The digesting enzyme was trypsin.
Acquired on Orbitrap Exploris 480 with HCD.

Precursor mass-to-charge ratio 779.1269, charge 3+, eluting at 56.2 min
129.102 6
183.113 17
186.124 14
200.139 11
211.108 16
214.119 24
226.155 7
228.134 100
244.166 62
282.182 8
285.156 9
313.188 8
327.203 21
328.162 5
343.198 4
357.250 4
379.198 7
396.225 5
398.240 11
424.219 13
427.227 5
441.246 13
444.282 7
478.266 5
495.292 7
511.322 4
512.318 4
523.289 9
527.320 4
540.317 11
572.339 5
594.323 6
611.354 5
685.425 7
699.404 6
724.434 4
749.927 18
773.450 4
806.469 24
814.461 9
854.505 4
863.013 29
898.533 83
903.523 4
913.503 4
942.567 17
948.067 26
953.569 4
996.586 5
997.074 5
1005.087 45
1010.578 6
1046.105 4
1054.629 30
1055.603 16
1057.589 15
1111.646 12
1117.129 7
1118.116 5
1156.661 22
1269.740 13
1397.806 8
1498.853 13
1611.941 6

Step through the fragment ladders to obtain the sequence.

The 3+ precursor at m/z 779.1269 corresponds to a neutral mass of 2334.359 Da.

y fragments, read from the C-terminus, starting with one water and one proton (19.018):
y2 244.166: +225.148 = possibly K + P
y3 357.250: +113.084 = L/I
y4 444.282: +87.032 = S
y5 572.339: +128.057 = Q
y6 685.425: +113.086 = L/I
y7 814.461: +129.036 = E
y8 942.567: +128.106 = K
y9 1057.589: +115.022 = D
y10 1156.661: +99.072 = V
y11 1269.740: +113.079 = L/I
y12 1397.806: +128.066 = Q
y13 1498.853: +101.047 = T
y14 1611.941: +113.088 = L/I
From: last y ion; to: whole peptide (MH+); difference: 723.43 = a gap, not read here

b-ion ladder, read starting at the N-terminus, from a single proton (1.007):
b2 228.134: +227.127 = possibly A + R, or L/I + N, or Q + V
b3 327.203: +99.069 = V
b4 441.246: +114.043 = N
b5 540.317: +99.071 = V
b6 611.354: +71.037 = A
b7 724.434: +113.080 = L/I

Partial sequence: [gap 227.127]VNVALLTQLVDKELQSL[gap 225.148]. L stands for leucine or isoleucine, which have the same mass.

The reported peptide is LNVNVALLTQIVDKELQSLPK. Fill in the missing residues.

- LN: calculated 227.127, observed 227.127
- PK: calculated 225.148, observed 225.148
The whole peptide comes to 2334.352 Da, against 2334.359 measured.

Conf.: 0.99
Assigned peaks:
- 129.102: y(1)-H2O
- 186.124: internal NV-CO
- 200.139: a(2)
- 211.108: b(2)-NH3
- 214.119: internal NV
- 226.155: y(2)-H2O
- 228.134: b(2)
- 244.166: y(2)
- 285.156: internal NVA
- 313.188: internal VNV
- 327.203: b(3)
- 328.162: internal NVN
- 343.198: internal LTQ
- 357.250: y(3)
- 398.240: internal NVAL
- 424.219: b(4)-NH3
- 441.246: b(4)
- 444.282: y(4)
- 512.318: a(5)
- 523.289: b(5)-NH3
- 540.317: b(5)
- 572.339: y(5)
- 594.323: b(6)-NH3
- 611.354: b(6)
- 685.425: y(6)
- 699.404: y(12)++
- 724.434: b(7)
- 749.927: y(13)++
- 773.450: prec-NH3+++
- 806.469: y(14)++
- 814.461: y(7)
- 854.505: y(15)-NH3++
- 863.013: y(15)++
- 898.533: y(16)++
- 942.567: y(8)
- 948.067: y(17)++
- 1005.087: y(18)++
- 1046.105: y(19)-NH3++
- 1054.629: y(19)++
- 1057.589: y(9)
- 1111.646: y(20)++
- 1156.661: y(10)
- 1269.740: y(11)
- 1397.806: y(12)
- 1498.853: y(13)
- 1611.941: y(14)